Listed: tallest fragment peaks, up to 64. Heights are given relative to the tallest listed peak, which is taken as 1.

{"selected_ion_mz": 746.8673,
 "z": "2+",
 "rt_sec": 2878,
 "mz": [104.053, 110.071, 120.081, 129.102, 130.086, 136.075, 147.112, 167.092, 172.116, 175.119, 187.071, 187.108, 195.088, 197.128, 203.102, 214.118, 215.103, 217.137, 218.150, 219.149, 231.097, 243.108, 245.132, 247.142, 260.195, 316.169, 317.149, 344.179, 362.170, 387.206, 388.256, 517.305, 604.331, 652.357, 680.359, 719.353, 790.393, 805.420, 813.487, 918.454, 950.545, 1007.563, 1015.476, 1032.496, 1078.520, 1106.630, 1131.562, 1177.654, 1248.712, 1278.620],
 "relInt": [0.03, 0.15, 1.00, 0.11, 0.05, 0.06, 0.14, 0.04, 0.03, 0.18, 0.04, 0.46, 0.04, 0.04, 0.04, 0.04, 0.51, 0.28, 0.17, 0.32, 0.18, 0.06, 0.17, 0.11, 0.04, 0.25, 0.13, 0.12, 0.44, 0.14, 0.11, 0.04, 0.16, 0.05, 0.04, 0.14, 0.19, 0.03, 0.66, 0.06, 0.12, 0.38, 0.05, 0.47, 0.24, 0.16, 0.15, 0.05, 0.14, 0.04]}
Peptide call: DVFVNQADSEGIAK - 99%
Modified residues: none; Monoisotopic mass: 1491.7205 Da; Backbone bonds with an ion: 10 of 13; Observed mass: 1491.720 Da; Order taken from the database: D1-V2, S9-E10, G11-I12
Fragment annotation: imm. F at 120.081, b_2 at 215.103, y_10 at 1032.496, a_2 at 187.108, b_3 at 362.170, VF-CO internal at 219.149, y_8 at 790.393, y_2 at 218.150, y_6 at 604.331, y_11 at 1131.562, y_7 at 719.353, y_1 at 147.112, VF internal at 247.142, y_4 at 388.256, y_1-H2O at 129.102, y_9 at 918.454, NQ internal at 243.108, y_1-NH3 at 130.086, y_10-NH3 at 1015.476, AD internal at 187.071, VN internal at 214.118, y_12 at 1278.620
Looks chimeric with: MLAAVGHPVTELVR (2+), giving y_1 at 175.119, b_2 at 245.132, b_3 at 316.169, b_4 at 387.206, b_7 at 680.359, y_7 at 813.487, y_8 at 950.545, y_9 at 1007.563, y_10 at 1106.630, y_12 at 1248.712

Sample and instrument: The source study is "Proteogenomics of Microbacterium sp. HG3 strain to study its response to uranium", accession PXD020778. Origin (species): Microbacterium sp. Experimental condition: strain: HG3. The digest was prepared with trypsin. MS/MS acquired on Q Exactive HF.